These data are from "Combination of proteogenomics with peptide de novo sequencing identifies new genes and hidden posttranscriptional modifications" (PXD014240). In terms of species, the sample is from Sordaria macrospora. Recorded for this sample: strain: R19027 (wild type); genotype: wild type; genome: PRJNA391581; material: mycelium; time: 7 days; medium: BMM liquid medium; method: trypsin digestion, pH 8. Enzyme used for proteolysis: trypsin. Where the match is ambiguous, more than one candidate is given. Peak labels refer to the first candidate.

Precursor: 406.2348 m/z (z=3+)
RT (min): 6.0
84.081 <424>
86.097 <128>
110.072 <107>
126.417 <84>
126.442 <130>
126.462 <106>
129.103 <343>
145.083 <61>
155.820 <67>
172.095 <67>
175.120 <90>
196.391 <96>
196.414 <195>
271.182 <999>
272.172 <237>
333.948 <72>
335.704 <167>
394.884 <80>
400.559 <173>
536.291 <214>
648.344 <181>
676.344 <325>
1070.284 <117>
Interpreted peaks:
271.182,y4++
84.081,Imm-K-NH3
676.344,b5
272.172,y2
536.291,y8-NH3++
648.344,a5
400.559,prec-NH3+++
335.704,y5++
86.097,Imm-L/I
175.120,y1
Call: KFRDELRPR - 99%
Modifications: none
Elemental formula: C53H89N19O14
Monoisotopic mass: 1215.6836 Da
Precursor error: -0.9 ppm
Backbone bonds with an ion: 4 of 8
Order taken from the database: K1-D4, L6-R7